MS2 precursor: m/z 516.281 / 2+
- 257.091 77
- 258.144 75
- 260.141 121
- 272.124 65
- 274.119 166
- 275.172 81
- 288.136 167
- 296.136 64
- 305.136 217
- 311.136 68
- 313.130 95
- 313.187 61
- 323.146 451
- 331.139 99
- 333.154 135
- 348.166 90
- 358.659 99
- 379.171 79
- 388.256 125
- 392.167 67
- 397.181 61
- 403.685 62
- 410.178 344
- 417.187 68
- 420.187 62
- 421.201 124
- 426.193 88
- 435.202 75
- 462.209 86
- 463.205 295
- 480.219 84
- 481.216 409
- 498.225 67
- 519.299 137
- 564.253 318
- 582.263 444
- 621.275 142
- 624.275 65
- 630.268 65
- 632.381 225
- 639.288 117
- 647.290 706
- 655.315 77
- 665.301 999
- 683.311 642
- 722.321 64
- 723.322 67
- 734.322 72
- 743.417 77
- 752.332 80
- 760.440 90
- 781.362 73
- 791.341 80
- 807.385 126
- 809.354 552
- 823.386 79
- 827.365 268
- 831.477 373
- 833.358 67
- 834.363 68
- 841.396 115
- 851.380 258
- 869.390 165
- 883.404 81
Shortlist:
1. AEAQLMLQK (probable, 90%)
Modifications: none
Bonds covered: 6 of 8
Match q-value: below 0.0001
Species: Myxococcus xanthus
Residues whose order the peaks leave open: A1-E2, Q8-K9
Ion assignments: y2-NH3 258.144 | b3 272.124 | y2 275.172 | y3 388.256 | y4 519.299 | y5 632.381 | y6-NH3 743.417 | y6 760.440 | y7 831.477

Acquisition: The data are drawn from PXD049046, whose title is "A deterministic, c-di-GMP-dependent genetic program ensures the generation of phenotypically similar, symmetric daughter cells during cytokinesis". The biological material was derived from Myxococcus xanthus. Experimental condition: material: cells; treatment: biotin 100 µM and cephalexin 35 µg/ml; time: 4 h; medium: 1% CTT liquid medium; extract: streptavidin enrichment of biotinylated proteins, on-bead tryptic digest. Protease used: trypsin. The instrument in this experiment was Orbitrap Exploris 480; ions were fragmented by HCD.